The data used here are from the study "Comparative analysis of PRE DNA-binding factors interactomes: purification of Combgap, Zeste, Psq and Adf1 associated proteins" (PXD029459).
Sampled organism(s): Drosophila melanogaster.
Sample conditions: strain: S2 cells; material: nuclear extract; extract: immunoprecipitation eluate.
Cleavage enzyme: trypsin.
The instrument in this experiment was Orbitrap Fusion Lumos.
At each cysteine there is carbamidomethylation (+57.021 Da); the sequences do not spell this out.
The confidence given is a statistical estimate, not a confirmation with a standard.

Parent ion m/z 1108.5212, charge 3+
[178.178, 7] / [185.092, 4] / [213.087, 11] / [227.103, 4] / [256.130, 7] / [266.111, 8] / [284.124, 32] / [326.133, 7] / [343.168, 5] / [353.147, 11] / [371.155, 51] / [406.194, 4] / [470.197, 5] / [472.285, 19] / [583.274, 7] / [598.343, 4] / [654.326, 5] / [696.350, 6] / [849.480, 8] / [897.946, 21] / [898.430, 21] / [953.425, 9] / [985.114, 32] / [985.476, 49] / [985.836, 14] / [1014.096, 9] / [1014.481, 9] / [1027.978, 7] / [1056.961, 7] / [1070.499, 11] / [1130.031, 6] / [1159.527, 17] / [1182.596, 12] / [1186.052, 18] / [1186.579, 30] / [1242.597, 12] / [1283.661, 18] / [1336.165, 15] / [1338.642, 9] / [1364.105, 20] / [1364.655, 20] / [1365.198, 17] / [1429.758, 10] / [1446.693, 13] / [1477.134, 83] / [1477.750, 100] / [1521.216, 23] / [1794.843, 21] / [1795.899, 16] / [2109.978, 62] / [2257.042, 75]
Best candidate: DPASPEGGEIIFGGSDPNHYTGEFTYLPVTR (probable, 90%)
Modified residues: none
Calculated mass: 3322.5419 Da
Precursor error: -0.0 ppm
Intensity explained: 25%
Cleavages seen: 10 of 30
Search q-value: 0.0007
Protein: Cathepsin D (cathD, Q7K485)
Location: 219-249
Organism: Drosophila melanogaster
Peak labels:
  371.155 b4
  284.124 b3
  897.946 y15++
  472.285 y4
  1186.052 y21++
  1283.661 y11
  1182.596 y10
  1242.597 y22++
  353.147 b4-H2O
  213.087 b2
  953.425 b10
  266.111 b3-H2O
  849.480 y7
  583.274 internal PEGGEI
  256.130 a3
  185.092 a2